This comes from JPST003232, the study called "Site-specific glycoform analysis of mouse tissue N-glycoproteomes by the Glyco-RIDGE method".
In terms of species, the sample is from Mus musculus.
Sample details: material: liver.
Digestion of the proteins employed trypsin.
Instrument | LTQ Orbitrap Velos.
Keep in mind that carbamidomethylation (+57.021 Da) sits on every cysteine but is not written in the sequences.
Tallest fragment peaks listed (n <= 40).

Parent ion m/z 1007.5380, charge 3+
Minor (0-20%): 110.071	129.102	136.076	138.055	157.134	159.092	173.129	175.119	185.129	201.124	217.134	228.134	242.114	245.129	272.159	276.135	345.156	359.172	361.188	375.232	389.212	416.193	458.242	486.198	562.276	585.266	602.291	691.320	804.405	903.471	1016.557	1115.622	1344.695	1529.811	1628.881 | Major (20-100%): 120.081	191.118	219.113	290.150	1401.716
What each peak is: 175.119 [y(1)+] | 562.276 [y(4)+] | 691.320 [y(5)+] | 804.405 [y(6)+] | 903.471 [y(7)+] | 1016.557 [y(8)+] | 1115.622 [y(9)+] | 1344.695 [y(11)+] | 1401.716 [y(12)+] | 1529.811 [y(13)+] | 1628.881 [y(14)+] | 219.113 [b(2)+] | 290.150 [b(3)+] | 191.118 [a(2)+] | 157.134 [int. AI-CO] | 173.129 [int. IS-CO] | 185.129 [int. AI] | 201.124 [int. IS] | 217.134 [int. PF-CO] | 228.134 [int. VQ] | 242.114 [int. SGP] | 245.129 [int. PF] | 272.159 [int. AIS] | 276.135 [int. QF] | 359.172 [int. PFN] | 361.188 [int. FNV] | 416.193 [int. GPFN] | 458.242 [int. PFNV] | 120.081 [immonium F]
Plausible peptides: {"AFAISGPFNVQFLVKGNDVLVIECNLR": "confident, 99%"}
PTMs: only the fixed ones
Molecular formula: C138H218N36O38S
Theoretical neutral mass: 3019.5953 Da
Intensity explained: 87%
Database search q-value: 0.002
From protein: Carbamoyl-phosphate synthase [ammonia], mitochondrial (Cps1, Q8C196)
Position in protein: 1233-1259
Taxon: Mus musculus
Observed mass: 3019.592 Da
Stretches of unproven order: A1-F2, I4-L13, N17-D18, C24-L26